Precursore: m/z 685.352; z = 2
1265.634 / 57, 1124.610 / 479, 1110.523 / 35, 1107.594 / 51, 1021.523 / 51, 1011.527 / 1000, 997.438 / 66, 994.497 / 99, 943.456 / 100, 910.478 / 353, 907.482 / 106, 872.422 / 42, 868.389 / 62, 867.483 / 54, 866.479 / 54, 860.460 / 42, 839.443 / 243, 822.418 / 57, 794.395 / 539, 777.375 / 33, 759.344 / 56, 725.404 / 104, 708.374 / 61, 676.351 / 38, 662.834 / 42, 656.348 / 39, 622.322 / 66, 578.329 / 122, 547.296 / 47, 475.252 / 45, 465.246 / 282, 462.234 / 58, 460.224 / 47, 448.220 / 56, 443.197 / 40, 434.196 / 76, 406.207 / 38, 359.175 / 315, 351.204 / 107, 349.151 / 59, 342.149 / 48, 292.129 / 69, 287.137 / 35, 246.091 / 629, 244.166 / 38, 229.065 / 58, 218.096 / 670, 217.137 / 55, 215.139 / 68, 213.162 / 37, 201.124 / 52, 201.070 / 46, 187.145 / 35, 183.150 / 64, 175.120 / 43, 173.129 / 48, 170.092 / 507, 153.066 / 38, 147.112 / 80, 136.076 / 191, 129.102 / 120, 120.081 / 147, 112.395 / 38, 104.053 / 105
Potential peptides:
  NMITANFINGFK: 0.99
Elemental formula: C62H96N16O17S; Cleavages seen: 9 of 11; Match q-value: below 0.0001; Source protein: Phosphoglycerate dehydrogenase (Celly_1757, F0RBF9); Organism: Cellulophaga lytica; Precursor neutral mass: 1368.689 Da
Ion assignments:
1265.634 / 57 = ?, 1124.610 / 479 = y10, 1110.523 / 35 = ?, 1107.594 / 51 = y10-17, 1021.523 / 51 = ?, 1011.527 / 1000 = y9, 997.438 / 66 = ?, 994.497 / 99 = y9-17, 943.456 / 100 = ?, 910.478 / 353 = y8, 907.482 / 106 = ?, 872.422 / 42 = ?, 868.389 / 62 = ?, 867.483 / 54 = ?, 866.479 / 54 = ?, 860.460 / 42 = ?, 839.443 / 243 = y7, 822.418 / 57 = y7-17, 794.395 / 539 = ?, 777.375 / 33 = ?, 759.344 / 56 = ?, 725.404 / 104 = y6, 708.374 / 61 = y6-17, 676.351 / 38 = prec-18^2, 662.834 / 42 = ?, 656.348 / 39 = ?, 622.322 / 66 = ?, 578.329 / 122 = y5, 547.296 / 47 = ?, 475.252 / 45 = ?, 465.246 / 282 = y4, 462.234 / 58 = ?, 460.224 / 47 = b4, 448.220 / 56 = y4-17, 443.197 / 40 = b4-17, 434.196 / 76 = ?, 406.207 / 38 = ?, 359.175 / 315 = b3, 351.204 / 107 = y3, 349.151 / 59 = ?, 342.149 / 48 = b3-17, 292.129 / 69 = ?, 287.137 / 35 = internal TAN, 246.091 / 629 = b2, 244.166 / 38 = ?, 229.065 / 58 = b2-17, 218.096 / 670 = a2, 217.137 / 55 = ?, 215.139 / 68 = internal IT, 213.162 / 37 = ?, 201.124 / 52 = ?, 201.070 / 46 = ?, 187.145 / 35 = internal IT-28, 183.150 / 64 = ?, 175.120 / 43 = ?, 173.129 / 48 = ?, 170.092 / 507 = ?, 153.066 / 38 = ?, 147.112 / 80 = y1, 136.076 / 191 = ?, 129.102 / 120 = y1-18, 120.081 / 147 = immonium F, 112.395 / 38 = ?, 104.053 / 105 = immonium M

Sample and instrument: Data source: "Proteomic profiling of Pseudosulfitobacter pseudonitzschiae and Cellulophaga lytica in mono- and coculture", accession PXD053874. Species listed for the study: Cellulophaga lytica and Pseudosulfitobacter pseudonitzschiae. Proteins were subjected to digestion with trypsin. Note that the data were acquired on Orbitrap Exploris 480 with HCD fragmentation.